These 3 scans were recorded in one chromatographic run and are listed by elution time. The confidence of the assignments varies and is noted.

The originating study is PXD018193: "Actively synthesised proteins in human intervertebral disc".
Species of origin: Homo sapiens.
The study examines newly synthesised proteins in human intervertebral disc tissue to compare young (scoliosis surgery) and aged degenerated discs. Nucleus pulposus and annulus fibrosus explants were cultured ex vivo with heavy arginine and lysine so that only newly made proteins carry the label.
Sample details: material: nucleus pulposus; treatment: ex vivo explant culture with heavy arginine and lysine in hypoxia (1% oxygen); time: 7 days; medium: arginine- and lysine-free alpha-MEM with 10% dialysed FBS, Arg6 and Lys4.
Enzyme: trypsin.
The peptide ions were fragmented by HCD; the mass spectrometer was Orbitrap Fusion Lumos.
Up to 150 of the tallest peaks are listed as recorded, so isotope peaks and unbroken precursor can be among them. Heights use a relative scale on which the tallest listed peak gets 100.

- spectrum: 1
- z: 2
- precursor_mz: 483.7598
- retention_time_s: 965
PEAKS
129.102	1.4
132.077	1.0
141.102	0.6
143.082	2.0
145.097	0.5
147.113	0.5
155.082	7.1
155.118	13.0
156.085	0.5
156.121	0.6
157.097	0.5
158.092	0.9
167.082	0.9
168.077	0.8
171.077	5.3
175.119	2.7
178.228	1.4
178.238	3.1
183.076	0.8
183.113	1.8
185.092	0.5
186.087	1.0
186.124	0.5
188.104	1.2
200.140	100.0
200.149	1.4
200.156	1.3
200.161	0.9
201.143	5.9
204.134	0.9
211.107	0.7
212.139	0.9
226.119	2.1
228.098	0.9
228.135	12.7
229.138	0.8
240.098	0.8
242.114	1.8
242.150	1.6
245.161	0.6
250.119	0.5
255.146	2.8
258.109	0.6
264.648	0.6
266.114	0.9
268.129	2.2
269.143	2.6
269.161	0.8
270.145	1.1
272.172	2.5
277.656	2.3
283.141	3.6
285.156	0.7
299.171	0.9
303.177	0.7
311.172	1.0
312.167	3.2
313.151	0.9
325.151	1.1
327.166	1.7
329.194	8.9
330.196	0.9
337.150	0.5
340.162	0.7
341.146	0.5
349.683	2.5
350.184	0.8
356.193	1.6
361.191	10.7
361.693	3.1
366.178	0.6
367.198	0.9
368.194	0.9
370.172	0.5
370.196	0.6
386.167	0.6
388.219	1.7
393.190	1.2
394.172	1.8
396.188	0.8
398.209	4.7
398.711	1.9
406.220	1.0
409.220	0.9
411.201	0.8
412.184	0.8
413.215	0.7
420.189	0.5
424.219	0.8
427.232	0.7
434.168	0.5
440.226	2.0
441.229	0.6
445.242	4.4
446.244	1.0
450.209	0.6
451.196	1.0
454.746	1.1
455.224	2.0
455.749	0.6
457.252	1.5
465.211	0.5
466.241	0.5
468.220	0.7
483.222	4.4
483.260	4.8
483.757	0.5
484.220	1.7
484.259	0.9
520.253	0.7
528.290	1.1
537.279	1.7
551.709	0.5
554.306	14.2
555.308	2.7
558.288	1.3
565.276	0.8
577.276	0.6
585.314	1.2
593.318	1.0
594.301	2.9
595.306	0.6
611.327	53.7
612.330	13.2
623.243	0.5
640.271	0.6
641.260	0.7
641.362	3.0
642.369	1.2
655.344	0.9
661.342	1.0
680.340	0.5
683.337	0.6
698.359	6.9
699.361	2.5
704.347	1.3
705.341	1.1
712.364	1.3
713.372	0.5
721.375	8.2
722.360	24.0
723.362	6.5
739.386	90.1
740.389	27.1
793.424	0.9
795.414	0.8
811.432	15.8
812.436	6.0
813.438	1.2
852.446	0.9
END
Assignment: (+57.02)-GIQGPQGPR
Match probability: 0.70
Observed mass: 965.505 Da
Ions assigned: [(155.082, "int GP"), (156.085, "int GP iso1"), (158.092, "y(1)-NH3"), (175.119, "y(1)"), (186.087, "int QG"), (200.140, "a(2)"), (226.119, "int PQ"), (228.135, "b(2)"), (229.138, "b(2) iso1"), (242.150, "int IQ"), (255.146, "y(2)-NH3"), (269.143, "y(5)-NH3^2+"), (272.172, "y(2)"), (277.656, "y(5)^2+"), (283.141, "int QGP"), (299.171, "int IQG"), (312.167, "y(3)-NH3"), (329.194, "y(3)"), (330.196, "y(3) iso1"), (340.162, "int GPQG"), (356.193, "b(3)"), (370.196, "y(7)^2+"), (396.188, "b(4)-NH3"), (411.201, "int QGPQ"), (413.215, "b(4)"), (440.226, "y(4)-NH3"), (441.229, "y(4)-NH3 iso1"), (457.252, "y(4)"), (483.757, "prec^2+"), (537.279, "y(5)-NH3"), (554.306, "y(5)"), (555.308, "y(5) iso1"), (594.301, "y(6)-NH3"), (595.306, "y(6)-NH3 iso1"), (611.327, "y(6)"), (612.330, "y(6) iso1"), (722.360, "y(7)-NH3"), (723.362, "y(7)-NH3 iso1"), (739.386, "y(7)"), (740.389, "y(7) iso1")]

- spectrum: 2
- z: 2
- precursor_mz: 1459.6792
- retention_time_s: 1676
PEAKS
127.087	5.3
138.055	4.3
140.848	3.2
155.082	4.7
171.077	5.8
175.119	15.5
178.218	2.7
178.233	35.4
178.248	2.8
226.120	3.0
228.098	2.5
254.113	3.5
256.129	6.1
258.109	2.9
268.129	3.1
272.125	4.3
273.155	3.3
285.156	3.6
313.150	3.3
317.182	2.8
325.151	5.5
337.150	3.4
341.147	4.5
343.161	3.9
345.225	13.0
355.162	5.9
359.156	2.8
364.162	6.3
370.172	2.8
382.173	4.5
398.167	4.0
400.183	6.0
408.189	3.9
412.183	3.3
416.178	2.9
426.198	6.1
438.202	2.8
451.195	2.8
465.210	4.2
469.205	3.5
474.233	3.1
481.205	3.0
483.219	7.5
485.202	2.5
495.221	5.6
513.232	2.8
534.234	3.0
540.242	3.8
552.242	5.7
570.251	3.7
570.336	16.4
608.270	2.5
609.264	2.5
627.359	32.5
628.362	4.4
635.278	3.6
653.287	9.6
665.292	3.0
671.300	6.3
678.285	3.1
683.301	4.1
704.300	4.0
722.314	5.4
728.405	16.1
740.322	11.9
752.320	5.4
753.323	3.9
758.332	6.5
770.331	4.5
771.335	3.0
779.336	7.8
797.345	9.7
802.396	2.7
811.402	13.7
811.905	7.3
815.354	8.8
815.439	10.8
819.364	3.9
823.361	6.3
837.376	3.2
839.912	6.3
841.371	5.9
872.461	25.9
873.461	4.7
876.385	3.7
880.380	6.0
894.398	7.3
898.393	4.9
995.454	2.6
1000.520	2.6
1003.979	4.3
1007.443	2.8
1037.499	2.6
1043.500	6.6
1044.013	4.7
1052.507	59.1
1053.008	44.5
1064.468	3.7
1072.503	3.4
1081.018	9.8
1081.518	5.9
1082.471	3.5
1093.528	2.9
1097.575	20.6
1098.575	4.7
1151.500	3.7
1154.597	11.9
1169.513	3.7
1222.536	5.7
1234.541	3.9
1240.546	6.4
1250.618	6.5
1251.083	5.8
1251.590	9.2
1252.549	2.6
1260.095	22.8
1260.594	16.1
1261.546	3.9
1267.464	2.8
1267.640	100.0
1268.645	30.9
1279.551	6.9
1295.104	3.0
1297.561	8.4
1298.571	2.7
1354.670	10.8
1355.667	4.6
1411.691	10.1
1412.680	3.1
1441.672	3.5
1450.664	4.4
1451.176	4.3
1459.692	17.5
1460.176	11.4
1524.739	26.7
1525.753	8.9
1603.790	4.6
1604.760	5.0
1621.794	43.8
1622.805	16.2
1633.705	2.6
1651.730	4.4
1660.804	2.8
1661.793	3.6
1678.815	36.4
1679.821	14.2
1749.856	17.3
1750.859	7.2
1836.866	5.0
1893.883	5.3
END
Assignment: GPTGSP(+15.99)GTSGPP(+15.99)GSAGPP(+15.99)GSP(+15.99)GPQGSTGPQGIR
Match probability: 0.75
Observed mass: 2917.344 Da
Ions assigned: [(127.087, "a(2)"), (155.082, "b(2)"), (171.077, "int P(+15.99)G"), (175.119, "y(1)"), (226.120, "int PQ"), (254.113, "int P(+15.99)GT-H2O"), (256.129, "b(3)"), (258.109, "int GSP(+15.99)"), (268.129, "int GPP(+15.99)"), (272.125, "int P(+15.99)GT"), (285.156, "a(4)"), (313.150, "b(4)"), (325.151, "int GPP(+15.99)G"), (343.161, "int PTGS"), (345.225, "y(3)"), (355.162, "int SGPP(+15.99)"), (359.156, "int TGSP(+15.99)"), (370.172, "int PQGS"), (382.173, "b(5)-H2O"), (400.183, "b(5)"), (416.178, "int P(+15.99)GTSG"), (426.198, "int PP(+15.99)GSA"), (483.219, "int PP(+15.99)GSAG"), (495.221, "b(6)-H2O"), (513.232, "b(6)"), (540.242, "int P(+15.99)GPQGS"), (552.242, "b(7)-H2O"), (570.251, "b(7)"), (570.336, "y(5)"), (627.359, "y(6)"), (628.362, "y(6) iso1"), (653.287, "b(8)-H2O"), (671.300, "b(8)"), (728.405, "y(7)"), (740.322, "b(9)-H2O"), (758.332, "b(9)"), (797.345, "b(10)-H2O"), (802.396, "y(17)-H2O^2+"), (811.402, "y(17)^2+"), (811.905, "y(17)^2+ iso1"), (815.354, "b(10)"), (815.439, "y(8)"), (839.912, "y(18)^2+"), (872.461, "y(9)"), (873.461, "y(9) iso1"), (894.398, "b(11)-H2O"), (1000.520, "y(10)"), (1003.979, "y(22)^2+"), (1007.443, "b(12)-H2O"), (1043.500, "y(23)-H2O^2+"), (1052.507, "y(23)^2+"), (1053.008, "y(23)^2+ iso1"), (1064.468, "b(13)-H2O"), (1072.503, "y(24)-NH3^2+"), (1081.018, "y(24)^2+"), (1081.518, "y(24)^2+ iso1"), (1082.471, "b(13)"), (1097.575, "y(11)"), (1098.575, "y(11) iso1"), (1151.500, "b(14)-H2O"), (1154.597, "y(12)"), (1169.513, "b(14)"), (1222.536, "b(15)-H2O"), (1240.546, "b(15)"), (1250.618, "y(13)-NH3"), (1251.083, "y(28)-H2O^2+"), (1251.590, "y(28)-H2O^2+ iso1"), (1260.095, "y(28)^2+"), (1260.594, "y(28)^2+ iso1"), (1267.640, "y(13)"), (1268.645, "y(13) iso1"), (1279.551, "b(16)-H2O"), (1295.104, "y(29)-NH3^2+"), (1297.561, "b(16)"), (1298.571, "b(16) iso1"), (1354.670, "y(14)"), (1355.667, "y(14) iso1"), (1411.691, "y(15)"), (1450.664, "prec-H2O^2+"), (1451.176, "prec-H2O^2+ iso1"), (1524.739, "y(16)"), (1525.753, "y(16) iso1"), (1603.790, "y(17)-H2O"), (1604.760, "y(17)-NH3"), (1621.794, "y(17)"), (1622.805, "y(17) iso1"), (1633.705, "b(20)-H2O"), (1651.730, "b(20)"), (1660.804, "y(18)-H2O"), (1661.793, "y(18)-NH3"), (1678.815, "y(18)"), (1679.821, "y(18) iso1"), (1749.856, "y(19)"), (1750.859, "y(19) iso1")]

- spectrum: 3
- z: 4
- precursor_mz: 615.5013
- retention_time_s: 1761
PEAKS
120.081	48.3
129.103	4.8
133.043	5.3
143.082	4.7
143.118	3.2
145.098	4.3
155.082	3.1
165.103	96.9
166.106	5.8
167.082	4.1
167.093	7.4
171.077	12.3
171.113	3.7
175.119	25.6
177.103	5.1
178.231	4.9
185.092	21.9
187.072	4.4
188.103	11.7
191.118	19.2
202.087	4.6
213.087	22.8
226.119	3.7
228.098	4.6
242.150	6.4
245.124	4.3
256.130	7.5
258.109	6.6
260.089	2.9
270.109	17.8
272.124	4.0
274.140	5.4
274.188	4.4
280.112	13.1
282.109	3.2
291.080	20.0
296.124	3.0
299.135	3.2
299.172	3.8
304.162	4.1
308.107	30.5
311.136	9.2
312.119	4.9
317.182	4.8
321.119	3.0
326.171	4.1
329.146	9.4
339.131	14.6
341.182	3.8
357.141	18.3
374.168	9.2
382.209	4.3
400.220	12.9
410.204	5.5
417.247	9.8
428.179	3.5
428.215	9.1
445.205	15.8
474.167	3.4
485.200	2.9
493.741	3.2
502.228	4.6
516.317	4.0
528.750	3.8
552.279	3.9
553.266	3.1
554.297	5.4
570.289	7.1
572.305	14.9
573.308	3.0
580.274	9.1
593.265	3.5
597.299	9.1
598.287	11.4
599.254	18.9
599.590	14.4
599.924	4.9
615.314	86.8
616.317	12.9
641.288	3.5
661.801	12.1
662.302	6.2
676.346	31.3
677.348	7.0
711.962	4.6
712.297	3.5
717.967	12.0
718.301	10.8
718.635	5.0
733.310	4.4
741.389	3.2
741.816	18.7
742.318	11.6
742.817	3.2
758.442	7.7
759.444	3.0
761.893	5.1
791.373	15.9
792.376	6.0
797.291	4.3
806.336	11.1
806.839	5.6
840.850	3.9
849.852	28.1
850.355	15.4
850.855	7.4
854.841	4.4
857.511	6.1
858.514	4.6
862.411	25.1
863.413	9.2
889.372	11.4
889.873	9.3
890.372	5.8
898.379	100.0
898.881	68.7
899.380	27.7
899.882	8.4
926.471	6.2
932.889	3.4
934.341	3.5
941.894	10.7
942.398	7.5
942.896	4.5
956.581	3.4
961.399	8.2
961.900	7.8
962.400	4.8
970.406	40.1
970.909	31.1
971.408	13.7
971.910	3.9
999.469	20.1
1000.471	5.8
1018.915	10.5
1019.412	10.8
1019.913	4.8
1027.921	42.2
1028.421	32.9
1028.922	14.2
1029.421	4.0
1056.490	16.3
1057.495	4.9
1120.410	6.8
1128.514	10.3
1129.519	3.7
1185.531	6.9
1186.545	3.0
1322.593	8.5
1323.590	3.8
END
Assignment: FC(+57.02)PDGSPSEC(+57.02)HEH(+57.02)ADC(+57.02)VLER
Match probability: 0.80
Other contenders: FC(+57.02)PDGSPSEC(+57.02)H(+57.02)EHADC(+57.02)VLER, 0.05
From protein: Cartilage oligomeric matrix protein (COMP, P49747)
Residues: 228-247
Taxon: Homo sapiens
Observed mass: 2457.976 Da
Ions assigned (first sequence): [(120.081, "imm(F)"), (133.043, "imm(C(cam))"), (167.082, "int SP-H2O"), (175.119, "y(1)"), (185.092, "int SP"), (187.072, "int AD"), (213.087, "int PD"), (260.089, "int DGS"), (270.109, "int PDG"), (272.124, "int SPS"), (280.112, "a(2)"), (304.162, "y(2)"), (308.107, "b(2)"), (329.146, "int GSPS"), (357.141, "int PDGS"), (400.220, "y(3)-NH3"), (417.247, "y(3)"), (474.167, "int PSEC(+57.02)"), (516.317, "y(4)"), (528.750, "y(8)^2+"), (593.265, "y(9)^2+"), (599.254, "y(14)^3+"), (599.590, "y(14)^3+ iso1"), (599.924, "y(14)^3+ iso2"), (661.801, "y(10)^2+"), (662.302, "y(10)^2+ iso1"), (676.346, "y(5)"), (677.348, "y(5) iso1"), (717.967, "y(18)^3+"), (718.301, "y(18)^3+ iso1"), (718.635, "y(18)^3+ iso2"), (741.816, "y(11)^2+"), (742.318, "y(11)^2+ iso1"), (742.817, "y(11)^2+ iso2"), (791.373, "y(6)"), (792.376, "y(6) iso1"), (806.336, "y(12)^2+"), (806.839, "y(12)^2+ iso1"), (840.850, "y(13)-H2O^2+"), (849.852, "y(13)^2+"), (850.355, "y(13)^2+ iso1"), (850.855, "y(13)^2+ iso2"), (862.411, "y(7)"), (863.413, "y(7) iso1"), (889.372, "y(14)-H2O^2+"), (889.873, "y(14)-H2O^2+ iso1"), (890.372, "y(14)-H2O^2+ iso2"), (898.379, "y(14)^2+"), (898.881, "y(14)^2+ iso1"), (899.380, "y(14)^2+ iso2"), (899.882, "y(14)^2+ iso3"), (932.889, "y(15)-H2O^2+"), (941.894, "y(15)^2+"), (942.398, "y(15)^2+ iso1"), (942.896, "y(15)^2+ iso2"), (961.399, "y(16)-H2O^2+"), (961.900, "y(16)-H2O^2+ iso1"), (962.400, "y(16)-H2O^2+ iso2"), (970.406, "y(16)^2+"), (970.909, "y(16)^2+ iso1"), (971.408, "y(16)^2+ iso2"), (971.910, "y(16)^2+ iso3"), (1018.915, "y(17)-H2O^2+"), (1019.412, "y(17)-H2O^2+ iso1"), (1019.913, "y(17)-H2O^2+ iso2"), (1027.921, "y(17)^2+"), (1028.421, "y(17)^2+ iso1"), (1028.922, "y(17)^2+ iso2"), (1029.421, "y(17)^2+ iso3"), (1056.490, "y(8)"), (1057.495, "y(8) iso1"), (1185.531, "y(9)"), (1322.593, "y(10)"), (1323.590, "y(10) iso1")]